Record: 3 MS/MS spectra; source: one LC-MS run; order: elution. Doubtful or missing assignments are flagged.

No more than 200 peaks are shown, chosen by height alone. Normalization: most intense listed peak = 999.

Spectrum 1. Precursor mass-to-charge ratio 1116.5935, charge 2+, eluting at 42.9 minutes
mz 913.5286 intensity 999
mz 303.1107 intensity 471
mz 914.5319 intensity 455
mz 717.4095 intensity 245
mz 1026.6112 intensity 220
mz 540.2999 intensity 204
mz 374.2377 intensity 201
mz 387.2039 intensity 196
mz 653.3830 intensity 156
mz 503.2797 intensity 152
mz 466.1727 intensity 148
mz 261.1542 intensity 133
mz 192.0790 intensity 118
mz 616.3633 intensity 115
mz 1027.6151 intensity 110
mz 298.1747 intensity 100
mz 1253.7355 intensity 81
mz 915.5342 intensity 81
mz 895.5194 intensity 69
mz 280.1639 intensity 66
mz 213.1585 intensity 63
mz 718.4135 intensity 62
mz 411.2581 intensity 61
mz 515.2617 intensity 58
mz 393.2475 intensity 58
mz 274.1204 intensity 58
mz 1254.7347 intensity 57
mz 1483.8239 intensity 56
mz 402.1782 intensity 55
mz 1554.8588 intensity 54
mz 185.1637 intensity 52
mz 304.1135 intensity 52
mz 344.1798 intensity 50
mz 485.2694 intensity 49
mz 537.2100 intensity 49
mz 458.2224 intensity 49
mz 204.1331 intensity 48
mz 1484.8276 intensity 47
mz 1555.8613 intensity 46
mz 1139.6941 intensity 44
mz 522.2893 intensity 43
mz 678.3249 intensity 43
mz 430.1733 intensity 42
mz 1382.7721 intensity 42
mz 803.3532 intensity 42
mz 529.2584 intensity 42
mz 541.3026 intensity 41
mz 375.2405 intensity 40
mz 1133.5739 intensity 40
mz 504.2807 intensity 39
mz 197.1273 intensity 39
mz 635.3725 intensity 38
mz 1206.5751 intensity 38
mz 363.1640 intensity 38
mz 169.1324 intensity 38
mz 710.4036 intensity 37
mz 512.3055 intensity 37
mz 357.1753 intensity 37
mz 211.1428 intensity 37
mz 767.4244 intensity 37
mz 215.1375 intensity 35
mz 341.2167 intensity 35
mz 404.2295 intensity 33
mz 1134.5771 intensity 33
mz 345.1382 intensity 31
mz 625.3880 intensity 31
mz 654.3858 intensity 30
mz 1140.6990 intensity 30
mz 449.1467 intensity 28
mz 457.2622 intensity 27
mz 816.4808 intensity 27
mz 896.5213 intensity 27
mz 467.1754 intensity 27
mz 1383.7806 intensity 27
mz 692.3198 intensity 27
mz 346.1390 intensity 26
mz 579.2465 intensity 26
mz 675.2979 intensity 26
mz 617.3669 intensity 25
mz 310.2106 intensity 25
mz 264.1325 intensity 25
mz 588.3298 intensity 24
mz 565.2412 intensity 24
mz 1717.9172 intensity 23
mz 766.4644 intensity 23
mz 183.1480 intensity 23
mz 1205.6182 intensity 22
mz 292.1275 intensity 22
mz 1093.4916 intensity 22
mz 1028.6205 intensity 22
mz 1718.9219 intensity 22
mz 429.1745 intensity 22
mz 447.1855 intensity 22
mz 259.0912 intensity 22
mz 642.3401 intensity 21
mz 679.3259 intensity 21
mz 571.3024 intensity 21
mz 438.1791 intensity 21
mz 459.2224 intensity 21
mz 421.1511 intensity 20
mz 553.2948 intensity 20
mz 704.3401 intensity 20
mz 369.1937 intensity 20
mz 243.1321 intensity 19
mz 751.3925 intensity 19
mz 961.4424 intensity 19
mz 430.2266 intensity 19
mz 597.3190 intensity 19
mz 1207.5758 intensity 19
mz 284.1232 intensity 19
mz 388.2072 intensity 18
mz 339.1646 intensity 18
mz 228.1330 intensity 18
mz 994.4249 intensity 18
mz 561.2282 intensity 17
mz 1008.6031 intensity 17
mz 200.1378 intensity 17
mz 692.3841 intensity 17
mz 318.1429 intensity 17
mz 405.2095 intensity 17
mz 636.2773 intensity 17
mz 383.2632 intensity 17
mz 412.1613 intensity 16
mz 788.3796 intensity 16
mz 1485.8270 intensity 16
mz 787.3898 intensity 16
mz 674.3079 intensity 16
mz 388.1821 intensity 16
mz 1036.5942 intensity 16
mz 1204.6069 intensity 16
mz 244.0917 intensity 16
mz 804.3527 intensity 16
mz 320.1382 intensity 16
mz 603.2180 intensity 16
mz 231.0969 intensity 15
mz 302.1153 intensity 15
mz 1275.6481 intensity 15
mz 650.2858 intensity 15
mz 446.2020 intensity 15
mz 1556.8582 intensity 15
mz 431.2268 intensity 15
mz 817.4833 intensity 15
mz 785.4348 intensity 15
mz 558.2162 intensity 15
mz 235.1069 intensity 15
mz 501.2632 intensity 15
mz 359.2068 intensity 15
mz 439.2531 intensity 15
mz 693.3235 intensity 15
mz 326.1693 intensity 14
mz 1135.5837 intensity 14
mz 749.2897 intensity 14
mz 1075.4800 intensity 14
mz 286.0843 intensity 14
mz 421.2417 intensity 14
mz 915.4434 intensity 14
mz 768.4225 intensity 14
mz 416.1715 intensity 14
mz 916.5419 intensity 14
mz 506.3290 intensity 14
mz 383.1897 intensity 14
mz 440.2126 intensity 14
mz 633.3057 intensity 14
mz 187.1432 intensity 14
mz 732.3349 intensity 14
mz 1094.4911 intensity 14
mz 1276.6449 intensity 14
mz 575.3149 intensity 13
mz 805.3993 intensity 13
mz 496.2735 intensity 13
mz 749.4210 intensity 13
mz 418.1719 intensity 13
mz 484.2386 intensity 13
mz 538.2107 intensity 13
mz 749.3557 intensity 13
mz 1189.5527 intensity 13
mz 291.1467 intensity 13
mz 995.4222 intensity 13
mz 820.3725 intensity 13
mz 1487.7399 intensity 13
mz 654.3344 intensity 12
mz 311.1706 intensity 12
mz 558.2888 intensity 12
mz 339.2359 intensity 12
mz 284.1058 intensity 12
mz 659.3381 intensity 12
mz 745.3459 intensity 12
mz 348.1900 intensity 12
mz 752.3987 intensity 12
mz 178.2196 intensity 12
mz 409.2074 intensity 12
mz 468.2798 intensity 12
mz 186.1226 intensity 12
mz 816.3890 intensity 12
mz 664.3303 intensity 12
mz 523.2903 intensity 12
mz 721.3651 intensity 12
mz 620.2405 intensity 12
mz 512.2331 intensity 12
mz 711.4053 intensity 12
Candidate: [+43.0058]-LVMQYATENIIPVTLELGGK [0.75]; else something else [0.25]
Annotation: 913.5286 (y9), 914.5319 (y9 isotope), 717.4095 (y7), 1026.6112 (y10), 540.2999 (PVTLE internal), 374.2377 (y4), 387.2039 (b3), 653.3830 (PVTLEL internal), 503.2797 (y5), 261.1542 (y3), 616.3633 (y6), 1027.6151 (y10 isotope), 298.1747 (PVT internal), 1253.7355 (y12), 915.5342 (y9 2nd isotope), 895.5194 (y9-H2O), 280.1639 (PVT-H2O internal), 718.4135 (y7 isotope), 411.2581 (IPVT internal), 515.2617 (b4), 1254.7347 (y12 isotope), 1483.8239 (y14), 1554.8588 (y15), 344.1798 (TLE internal), 485.2694 (y5-H2O), 458.2224 (TENI internal), 204.1331 (y2), 1484.8276 (y14 isotope), 1555.8613 (y15 isotope), 1139.6941 (y11), 678.3249 (b5), 1382.7721 (y13), 541.3026 (PVTLE internal isotope), 375.2405 (y4 isotope), 504.2807 (y5 isotope), 197.1273 (PV internal), 1206.5751 (b10), 363.1640 (QYA internal), 169.1324 (PV-CO internal), 357.1753 (ENI internal), 211.1428 (IP internal), 215.1375 (TL internal), 341.2167 (NII internal), 345.1382 (TEN internal), 654.3858 (PVTLEL internal isotope), 1140.6990 (y11 isotope), 457.2622 (TLEL internal), 816.4808 (y8), 896.5213 (y9-H2O isotope), 1383.7806 (y13 isotope), 617.3669 (y6 isotope), 310.2106 (IPV internal), 264.1325 (QY-CO internal), 1717.9172 (y16), 183.1480 (IP-CO internal), 292.1275 (QY internal), 1093.4916 (b9), 1028.6205 (y10 2nd isotope), 1718.9219 (y16 isotope), 679.3259 (b5 isotope), 459.2224 (TENI internal isotope), 369.1937 (b3-H2O), 243.1321 (LE internal), 961.4424 (b8-H2O), 1207.5758 (b10 isotope), 388.2072 (b3 isotope), 339.1646 (ENI-H2O internal), 228.1330 (NI internal), 1008.6031 (y10-H2O), 200.1378 (NI-CO internal), 1485.8270 (y14 2nd isotope), 244.0917 (EN internal), 231.0969 (TE internal), 1556.8582 (y15 2nd isotope), 817.4833 (y8 isotope), 235.1069 (YA internal), 359.2068 (a3), 326.1693 (TLE-H2O internal), 1075.4800 (b9-H2O), 916.5419 (y9 3rd isotope), 187.1432 (TL-CO internal), 732.3349 (b6-NH3), 1094.4911 (b9 isotope), 749.3557 (b6), 1189.5527 (b10-NH3), 186.1226 (y2-H2O), 721.3651 (a6)

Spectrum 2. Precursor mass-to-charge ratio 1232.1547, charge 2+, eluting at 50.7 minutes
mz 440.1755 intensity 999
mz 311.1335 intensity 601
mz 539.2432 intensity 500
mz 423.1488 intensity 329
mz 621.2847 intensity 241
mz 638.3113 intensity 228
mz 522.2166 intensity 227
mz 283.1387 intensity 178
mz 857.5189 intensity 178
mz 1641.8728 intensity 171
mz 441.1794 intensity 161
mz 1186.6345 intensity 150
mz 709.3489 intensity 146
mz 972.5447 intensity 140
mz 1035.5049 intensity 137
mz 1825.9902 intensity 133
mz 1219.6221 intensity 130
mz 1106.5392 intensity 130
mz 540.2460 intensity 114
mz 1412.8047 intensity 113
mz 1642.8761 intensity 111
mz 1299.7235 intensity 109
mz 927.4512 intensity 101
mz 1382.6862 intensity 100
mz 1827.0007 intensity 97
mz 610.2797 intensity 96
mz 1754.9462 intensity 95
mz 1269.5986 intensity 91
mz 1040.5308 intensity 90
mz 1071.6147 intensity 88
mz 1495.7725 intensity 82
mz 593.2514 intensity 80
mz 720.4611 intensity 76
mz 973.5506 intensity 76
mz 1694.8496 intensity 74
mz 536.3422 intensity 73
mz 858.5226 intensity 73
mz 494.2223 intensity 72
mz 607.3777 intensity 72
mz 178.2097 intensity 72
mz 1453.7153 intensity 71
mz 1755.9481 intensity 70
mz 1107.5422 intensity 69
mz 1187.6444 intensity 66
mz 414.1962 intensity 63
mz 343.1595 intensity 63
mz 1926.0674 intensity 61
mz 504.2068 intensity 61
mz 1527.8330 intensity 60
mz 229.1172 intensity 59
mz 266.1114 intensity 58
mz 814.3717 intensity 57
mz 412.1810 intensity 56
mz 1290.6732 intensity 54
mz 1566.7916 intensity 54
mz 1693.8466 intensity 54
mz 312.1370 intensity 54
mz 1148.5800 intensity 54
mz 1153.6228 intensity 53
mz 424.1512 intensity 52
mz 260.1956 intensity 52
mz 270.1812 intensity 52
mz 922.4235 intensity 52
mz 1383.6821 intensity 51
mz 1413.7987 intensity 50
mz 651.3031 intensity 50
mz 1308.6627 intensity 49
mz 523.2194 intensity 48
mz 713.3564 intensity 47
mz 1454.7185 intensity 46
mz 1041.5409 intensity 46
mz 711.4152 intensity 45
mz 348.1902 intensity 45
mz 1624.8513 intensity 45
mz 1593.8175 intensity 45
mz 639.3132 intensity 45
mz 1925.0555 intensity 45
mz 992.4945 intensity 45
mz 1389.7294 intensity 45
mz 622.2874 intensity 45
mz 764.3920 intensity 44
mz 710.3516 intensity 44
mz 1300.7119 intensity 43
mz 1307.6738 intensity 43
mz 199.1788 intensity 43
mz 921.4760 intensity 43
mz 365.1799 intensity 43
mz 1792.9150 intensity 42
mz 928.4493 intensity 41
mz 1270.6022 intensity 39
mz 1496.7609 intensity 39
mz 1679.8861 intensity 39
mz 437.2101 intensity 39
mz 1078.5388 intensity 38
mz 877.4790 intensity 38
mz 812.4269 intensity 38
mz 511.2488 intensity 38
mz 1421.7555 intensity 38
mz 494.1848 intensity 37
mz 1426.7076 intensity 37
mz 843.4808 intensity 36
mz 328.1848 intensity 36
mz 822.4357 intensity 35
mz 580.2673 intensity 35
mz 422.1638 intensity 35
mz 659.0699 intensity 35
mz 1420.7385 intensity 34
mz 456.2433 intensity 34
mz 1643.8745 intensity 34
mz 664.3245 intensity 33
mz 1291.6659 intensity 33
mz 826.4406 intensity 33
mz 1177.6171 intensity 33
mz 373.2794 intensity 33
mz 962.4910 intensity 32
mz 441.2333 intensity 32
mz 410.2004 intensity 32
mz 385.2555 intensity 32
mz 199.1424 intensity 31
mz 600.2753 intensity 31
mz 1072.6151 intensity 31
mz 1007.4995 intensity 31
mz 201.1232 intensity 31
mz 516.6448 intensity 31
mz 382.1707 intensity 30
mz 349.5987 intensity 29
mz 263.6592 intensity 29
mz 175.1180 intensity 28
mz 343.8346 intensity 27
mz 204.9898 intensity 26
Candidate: D[-18.0106]NVEVVAINDLLDVDHLAYLLK [0.85]; else something else [0.15]
Annotation: 440.1755 (b4), 311.1335 (b3), 539.2432 (b5), 423.1488 (b4-NH3), 621.2847 (b6-NH3), 638.3113 (b6), 522.2166 (b5-NH3), 283.1387 (a3), 857.5189 (y7), 1641.8728 (y14), 441.1794 (b4 isotope), 1186.6345 (y10), 709.3489 (b7), 972.5447 (y8), 1825.9902 (y16), 540.2460 (b5 isotope), 1412.8047 (y12), 1642.8761 (y14 isotope), 1299.7235 (y11), 1827.0007 (y16 isotope), 1754.9462 (y15), 1071.6147 (y9), 720.4611 (y6), 973.5506 (y8 isotope), 536.3422 (y4), 858.5226 (y7 isotope), 607.3777 (y5), 1755.9481 (y15 isotope), 1187.6444 (y10 isotope), 414.1962 (AIND internal), 343.1595 (NVE internal), 1926.0674 (y17 isotope), 1527.8330 (y13), 229.1172 (VE internal), 412.1810 (a4), 312.1370 (b3 isotope), 424.1512 (b4-NH3 isotope), 260.1956 (y2), 270.1812 (VVA internal), 1413.7987 (y12 isotope), 523.2194 (b5-NH3 isotope), 348.1902 (LAY internal), 1624.8513 (y14-NH3), 639.3132 (b6 isotope), 1925.0555 (y17), 622.2874 (b6-NH3 isotope), 710.3516 (b7 isotope), 437.2101 (DHLA internal), 511.2488 (a5), 328.1848 (VEV internal), 822.4357 (b8), 422.1638 (b4-H2O), 456.2433 (INDL internal), 1643.8745 (y14 2nd isotope), 373.2794 (y3), 199.1424 (VV internal), 1072.6151 (y9 isotope), 201.1232 (VE-CO internal)

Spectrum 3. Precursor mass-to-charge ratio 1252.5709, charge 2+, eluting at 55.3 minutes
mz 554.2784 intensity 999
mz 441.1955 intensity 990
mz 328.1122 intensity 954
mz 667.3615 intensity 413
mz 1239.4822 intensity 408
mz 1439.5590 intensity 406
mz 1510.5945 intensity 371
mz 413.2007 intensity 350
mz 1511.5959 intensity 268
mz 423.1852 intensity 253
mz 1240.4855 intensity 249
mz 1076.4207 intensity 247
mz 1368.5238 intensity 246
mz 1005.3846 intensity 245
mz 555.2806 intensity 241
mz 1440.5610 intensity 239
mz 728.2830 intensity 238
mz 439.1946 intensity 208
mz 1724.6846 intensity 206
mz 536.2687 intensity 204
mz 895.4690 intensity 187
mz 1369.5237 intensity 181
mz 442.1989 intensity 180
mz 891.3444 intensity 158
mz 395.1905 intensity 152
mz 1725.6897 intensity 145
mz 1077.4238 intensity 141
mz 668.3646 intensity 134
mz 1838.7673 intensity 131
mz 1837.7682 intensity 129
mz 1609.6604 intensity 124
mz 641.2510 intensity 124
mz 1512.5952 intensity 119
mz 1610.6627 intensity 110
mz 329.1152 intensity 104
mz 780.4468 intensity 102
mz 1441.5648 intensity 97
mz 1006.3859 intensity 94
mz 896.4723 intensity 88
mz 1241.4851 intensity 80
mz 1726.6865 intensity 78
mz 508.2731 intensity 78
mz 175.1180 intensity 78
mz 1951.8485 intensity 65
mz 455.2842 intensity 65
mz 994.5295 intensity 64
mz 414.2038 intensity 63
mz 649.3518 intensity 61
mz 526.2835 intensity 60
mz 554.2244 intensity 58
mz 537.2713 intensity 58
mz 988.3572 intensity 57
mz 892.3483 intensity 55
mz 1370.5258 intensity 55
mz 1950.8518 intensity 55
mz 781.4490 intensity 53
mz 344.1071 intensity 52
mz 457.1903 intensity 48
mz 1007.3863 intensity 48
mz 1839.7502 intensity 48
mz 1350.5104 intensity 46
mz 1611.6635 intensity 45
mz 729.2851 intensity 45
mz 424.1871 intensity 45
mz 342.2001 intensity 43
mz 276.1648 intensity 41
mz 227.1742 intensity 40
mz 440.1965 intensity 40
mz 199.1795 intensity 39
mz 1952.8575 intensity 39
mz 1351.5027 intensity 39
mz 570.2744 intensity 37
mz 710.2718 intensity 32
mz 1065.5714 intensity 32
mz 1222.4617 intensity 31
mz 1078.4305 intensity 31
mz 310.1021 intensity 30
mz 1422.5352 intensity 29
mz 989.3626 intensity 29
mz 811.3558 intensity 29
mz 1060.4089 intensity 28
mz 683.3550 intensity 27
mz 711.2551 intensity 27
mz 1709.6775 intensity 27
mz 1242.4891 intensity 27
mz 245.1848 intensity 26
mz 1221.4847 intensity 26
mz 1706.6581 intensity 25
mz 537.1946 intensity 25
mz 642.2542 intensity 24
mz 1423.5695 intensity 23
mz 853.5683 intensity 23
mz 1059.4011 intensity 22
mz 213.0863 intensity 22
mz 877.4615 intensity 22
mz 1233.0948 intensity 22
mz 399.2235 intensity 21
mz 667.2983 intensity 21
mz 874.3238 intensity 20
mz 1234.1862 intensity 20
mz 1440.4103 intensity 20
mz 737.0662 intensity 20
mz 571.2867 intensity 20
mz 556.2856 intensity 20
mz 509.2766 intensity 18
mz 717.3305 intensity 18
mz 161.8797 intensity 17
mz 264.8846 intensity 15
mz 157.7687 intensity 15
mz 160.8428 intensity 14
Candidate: unidentified

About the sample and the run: This sample is of Flavobacterium johnsoniae UW101 origin. The study characterises the O-glycoproteome of the gliding Bacteroidota bacterium Flavobacterium johnsoniae, identifying glycosylation sites and the major glycan structure. Cells were fractionated into membrane (cell envelope), soluble and culture fluid fractions. Each fraction was separated by SDS-PAGE into 12 bands and analysed. The sample was digested using trypsin. Run on Orbitrap Fusion Lumos.